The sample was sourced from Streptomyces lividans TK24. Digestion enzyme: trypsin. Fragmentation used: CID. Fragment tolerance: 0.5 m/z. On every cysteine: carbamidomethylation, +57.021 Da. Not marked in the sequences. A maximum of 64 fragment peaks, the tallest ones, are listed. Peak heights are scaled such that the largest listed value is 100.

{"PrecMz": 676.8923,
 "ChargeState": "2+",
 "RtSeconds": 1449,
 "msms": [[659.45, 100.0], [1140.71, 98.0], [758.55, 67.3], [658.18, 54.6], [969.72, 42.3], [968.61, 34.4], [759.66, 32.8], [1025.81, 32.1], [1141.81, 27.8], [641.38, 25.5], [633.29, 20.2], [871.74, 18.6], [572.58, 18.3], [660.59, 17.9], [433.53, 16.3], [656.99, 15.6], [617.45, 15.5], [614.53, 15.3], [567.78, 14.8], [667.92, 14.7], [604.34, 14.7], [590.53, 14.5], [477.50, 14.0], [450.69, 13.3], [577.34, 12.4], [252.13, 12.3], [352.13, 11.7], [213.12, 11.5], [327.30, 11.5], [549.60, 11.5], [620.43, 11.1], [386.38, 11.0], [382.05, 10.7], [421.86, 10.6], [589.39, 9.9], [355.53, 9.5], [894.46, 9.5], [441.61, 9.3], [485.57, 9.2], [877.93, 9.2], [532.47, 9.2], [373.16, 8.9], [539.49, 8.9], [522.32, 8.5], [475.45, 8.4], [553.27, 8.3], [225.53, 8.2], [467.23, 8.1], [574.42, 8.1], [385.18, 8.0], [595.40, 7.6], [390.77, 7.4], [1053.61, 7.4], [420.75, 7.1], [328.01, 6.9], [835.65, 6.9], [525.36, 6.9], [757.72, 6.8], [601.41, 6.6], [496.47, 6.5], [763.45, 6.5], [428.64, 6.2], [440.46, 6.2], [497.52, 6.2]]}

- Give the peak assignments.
  477.50 [y5]; 590.53 [y6 +I]; 758.55 [y8 +PA]; 871.74 [y9 +L]; 968.61 [y10 +P]; 1025.81 [y11 +G]; 1140.71 [y12 +D]; 620.43 [y13^2 +V]; 213.12 [b2 +IV]; 385.18 [b4 +DG]; 595.40 [b6 +PL]; 763.45 [b8 +PA]; 572.58 [y6-18]; 577.34 [b6-18]; 667.92 [parent-18^2]; 759.66 [y8+i]; 1141.81 [y12+i]

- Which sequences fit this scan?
  IVDGPLPAITAGTK
Reliability: 99%

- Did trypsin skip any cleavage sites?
  Count: 0.

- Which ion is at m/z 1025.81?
  m/z 1025.81 is y11: the last 11 residues (GPLPAITAGTK), charge 1+.

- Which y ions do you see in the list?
  y5, y6, y8, y9, y10, y11, y12 and y13.

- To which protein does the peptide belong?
  peptidylprolyl isomerase (SLIV_29545, A0ABM5R8V6), residues 51 to 64.